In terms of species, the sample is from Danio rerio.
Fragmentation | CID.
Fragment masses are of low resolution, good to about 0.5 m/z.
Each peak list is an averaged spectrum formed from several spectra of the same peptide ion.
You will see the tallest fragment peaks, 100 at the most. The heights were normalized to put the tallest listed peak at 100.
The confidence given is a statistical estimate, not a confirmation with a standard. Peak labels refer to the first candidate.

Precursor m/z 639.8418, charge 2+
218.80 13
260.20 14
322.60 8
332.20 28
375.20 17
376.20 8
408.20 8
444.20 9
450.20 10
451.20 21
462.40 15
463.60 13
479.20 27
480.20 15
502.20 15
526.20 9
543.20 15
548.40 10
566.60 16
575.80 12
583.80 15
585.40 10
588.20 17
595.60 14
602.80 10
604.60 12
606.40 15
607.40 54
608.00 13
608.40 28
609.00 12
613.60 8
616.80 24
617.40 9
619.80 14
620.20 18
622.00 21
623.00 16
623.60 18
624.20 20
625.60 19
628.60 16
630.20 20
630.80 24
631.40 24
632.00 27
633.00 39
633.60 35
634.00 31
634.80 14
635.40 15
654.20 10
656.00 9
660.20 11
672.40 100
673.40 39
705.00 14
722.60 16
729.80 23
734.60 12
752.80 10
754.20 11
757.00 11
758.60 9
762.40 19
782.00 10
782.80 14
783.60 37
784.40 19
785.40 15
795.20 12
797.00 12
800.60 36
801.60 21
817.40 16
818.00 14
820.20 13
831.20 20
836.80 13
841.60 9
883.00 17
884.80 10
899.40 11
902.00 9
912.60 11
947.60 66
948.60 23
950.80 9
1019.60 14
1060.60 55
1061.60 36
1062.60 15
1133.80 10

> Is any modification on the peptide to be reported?
Yes; oxidation on M2.

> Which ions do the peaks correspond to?
260.20 y2; 332.20 b3; 375.20 y3; 462.40 y4; 479.20 b4; 607.40 b5; 630.80 prec-H2O^2; 672.40 y6; 673.40 y6 iso1; 800.60 y7; 801.60 y7 iso1; 817.40 b7; 947.60 y8; 948.60 y8 iso1; 1019.60 b9; 1060.60 y9; 1061.60 y9 iso1

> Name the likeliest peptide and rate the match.
AM[Oxidation]LFQPLSDLK (prob. 0.99)

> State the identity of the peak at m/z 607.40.
Ion: b5. m/z: 607.40. Corresponds to the first 5 residues (AMLFQ), charge 1+.